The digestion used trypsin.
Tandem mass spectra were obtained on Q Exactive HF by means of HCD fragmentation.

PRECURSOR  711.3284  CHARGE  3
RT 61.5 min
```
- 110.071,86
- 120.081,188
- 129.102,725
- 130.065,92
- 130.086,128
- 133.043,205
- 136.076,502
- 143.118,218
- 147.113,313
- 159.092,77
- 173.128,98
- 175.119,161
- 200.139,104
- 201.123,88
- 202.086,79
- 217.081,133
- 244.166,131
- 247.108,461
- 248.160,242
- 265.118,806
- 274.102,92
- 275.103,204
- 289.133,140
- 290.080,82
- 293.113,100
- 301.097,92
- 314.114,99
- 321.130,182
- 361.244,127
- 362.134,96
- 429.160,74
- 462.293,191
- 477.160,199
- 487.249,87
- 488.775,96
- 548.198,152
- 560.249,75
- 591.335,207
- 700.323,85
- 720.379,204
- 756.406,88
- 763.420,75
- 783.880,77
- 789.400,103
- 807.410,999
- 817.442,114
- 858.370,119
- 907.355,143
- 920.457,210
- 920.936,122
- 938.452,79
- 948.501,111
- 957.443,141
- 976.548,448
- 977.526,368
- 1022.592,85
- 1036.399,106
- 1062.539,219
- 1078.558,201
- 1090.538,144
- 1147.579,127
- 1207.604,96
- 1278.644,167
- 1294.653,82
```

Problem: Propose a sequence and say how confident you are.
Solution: EYSDAC[+57.0215]KAETGISEETLTK - near certain, 99%

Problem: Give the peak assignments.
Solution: 129.102 is y1-H2O | 130.086 is y1-NH3 | 133.043 is immonium C(cam) | 136.076 is immonium Y | 147.113 is y1 | 173.128 is IS-CO internal | 200.139 is KA internal | 201.123 is IS internal | 217.081 is SE internal | 248.160 is y2 | 265.118 is a2 | 274.102 is SDA internal | 275.103 is b2-H2O | 289.133 is C[+57.0215]K internal | 293.113 is b2 | 361.244 is y3 | 362.134 is b3-H2O | 462.293 is y4 | 477.160 is b4-H2O | 548.198 is b5-H2O | 591.335 is y5 | 720.379 is y6 | 783.880 is y14++ | 789.400 is y7-H2O | 807.410 is y7 | 907.355 is b8-H2O | 1036.399 is b9-H2O | 1078.558 is y10 | 1207.604 is y11 | 1278.644 is y12